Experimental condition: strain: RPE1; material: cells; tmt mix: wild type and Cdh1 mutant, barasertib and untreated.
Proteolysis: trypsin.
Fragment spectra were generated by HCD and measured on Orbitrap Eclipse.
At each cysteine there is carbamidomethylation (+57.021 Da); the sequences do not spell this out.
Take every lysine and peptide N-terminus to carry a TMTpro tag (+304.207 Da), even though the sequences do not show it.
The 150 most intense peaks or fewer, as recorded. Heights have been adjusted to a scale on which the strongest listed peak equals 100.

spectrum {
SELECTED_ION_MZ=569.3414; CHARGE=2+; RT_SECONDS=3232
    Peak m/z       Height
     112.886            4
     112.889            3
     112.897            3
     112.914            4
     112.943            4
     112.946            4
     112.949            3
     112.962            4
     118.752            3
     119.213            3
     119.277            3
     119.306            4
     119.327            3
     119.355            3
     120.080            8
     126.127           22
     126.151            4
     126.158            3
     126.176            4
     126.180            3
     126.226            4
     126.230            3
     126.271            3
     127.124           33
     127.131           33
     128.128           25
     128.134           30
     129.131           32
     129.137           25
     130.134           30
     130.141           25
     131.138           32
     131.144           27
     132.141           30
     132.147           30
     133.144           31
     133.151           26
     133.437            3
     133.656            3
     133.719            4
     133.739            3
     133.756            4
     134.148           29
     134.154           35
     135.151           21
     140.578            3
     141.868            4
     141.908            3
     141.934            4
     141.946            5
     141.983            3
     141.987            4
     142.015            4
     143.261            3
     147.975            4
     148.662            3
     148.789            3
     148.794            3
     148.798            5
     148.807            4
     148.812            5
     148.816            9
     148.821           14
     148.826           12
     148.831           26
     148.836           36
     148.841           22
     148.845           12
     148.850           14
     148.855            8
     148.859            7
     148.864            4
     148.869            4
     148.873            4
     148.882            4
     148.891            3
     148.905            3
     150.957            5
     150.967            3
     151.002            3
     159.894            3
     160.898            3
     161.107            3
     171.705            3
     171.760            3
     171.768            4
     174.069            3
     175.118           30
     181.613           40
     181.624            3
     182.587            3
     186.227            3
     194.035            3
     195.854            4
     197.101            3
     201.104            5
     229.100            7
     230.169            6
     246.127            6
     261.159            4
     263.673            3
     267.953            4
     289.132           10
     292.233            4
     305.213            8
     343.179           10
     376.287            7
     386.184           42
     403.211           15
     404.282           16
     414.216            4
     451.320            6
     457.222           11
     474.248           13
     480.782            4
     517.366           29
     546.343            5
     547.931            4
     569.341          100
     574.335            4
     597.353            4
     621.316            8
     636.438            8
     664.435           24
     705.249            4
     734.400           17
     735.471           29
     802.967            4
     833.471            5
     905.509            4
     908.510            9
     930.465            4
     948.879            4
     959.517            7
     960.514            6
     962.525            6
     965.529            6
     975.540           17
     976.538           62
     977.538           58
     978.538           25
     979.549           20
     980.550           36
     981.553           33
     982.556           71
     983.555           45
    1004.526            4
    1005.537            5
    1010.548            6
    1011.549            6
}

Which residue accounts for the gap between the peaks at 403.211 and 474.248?
A gap of 71.037 fits alanine (A), residue mass 71.037.

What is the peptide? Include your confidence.
VLFAPMR
Assignment confidence: 0.99

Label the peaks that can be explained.
- 120.080: F immonium
- 126.127: tag reporter
- 127.124: tag reporter
- 127.131: tag reporter
- 128.128: tag reporter
- 128.134: tag reporter
- 129.131: tag reporter
- 129.137: tag reporter
- 130.134: tag reporter
- 130.141: tag reporter
- 131.138: tag reporter
- 131.144: tag reporter
- 132.141: tag reporter
- 132.147: tag reporter
- 133.144: tag reporter
- 133.151: tag reporter
- 134.148: tag reporter
- 134.154: tag reporter
- 135.151: tag reporter
- 175.118: y1
- 289.132: y2-NH3
- 305.213: whole tag
- 376.287: a1
- 386.184: y3-NH3
- 403.211: y3
- 404.282: b1
- 457.222: y4-NH3
- 474.248: y4
- 517.366: b2
- 569.341: precursor++
- 621.316: y5
- 636.438: a3
- 664.435: b3
- 734.400: y6
- 735.471: b4

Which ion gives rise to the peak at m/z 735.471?
m/z 735.471 is identified as b4, representing the first 4 residues (VLFA), charge 1+.

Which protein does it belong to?
Major vault protein (MVP, Q14764), residues 43 to 49.

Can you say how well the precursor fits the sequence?
Against the calculated m/z of 569.3423, the error is -1.6 ppm.